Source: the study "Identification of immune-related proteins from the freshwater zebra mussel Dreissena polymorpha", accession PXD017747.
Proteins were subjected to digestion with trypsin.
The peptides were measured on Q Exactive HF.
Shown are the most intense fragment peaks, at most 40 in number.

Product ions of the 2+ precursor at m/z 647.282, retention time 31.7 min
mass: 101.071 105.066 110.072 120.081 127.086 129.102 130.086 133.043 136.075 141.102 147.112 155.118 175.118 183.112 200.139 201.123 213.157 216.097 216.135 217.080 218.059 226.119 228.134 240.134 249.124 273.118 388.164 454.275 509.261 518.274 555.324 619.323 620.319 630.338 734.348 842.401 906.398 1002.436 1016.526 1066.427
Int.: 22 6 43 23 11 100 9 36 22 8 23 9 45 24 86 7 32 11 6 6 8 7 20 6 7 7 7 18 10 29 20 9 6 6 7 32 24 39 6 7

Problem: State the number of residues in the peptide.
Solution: 11 residues in total.

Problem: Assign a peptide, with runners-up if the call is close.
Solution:
#1 NLC(+57.02)GDDTPM(+15.99)VR (prob. 0.99)

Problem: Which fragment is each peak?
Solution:
- 133.04: immonium C(cam)
- 175.12: y(1)
- 200.14: a(2)
- 228.13: b(2)
- 388.16: b(3)
- 454.28: y(4)-CH4SO
- 518.27: y(4)
- 555.32: y(5)-CH4SO
- 619.32: y(5)
- 734.35: y(6)
- 842.40: y(8)-CH4SO
- 906.40: y(8)
- 1066.43: y(9)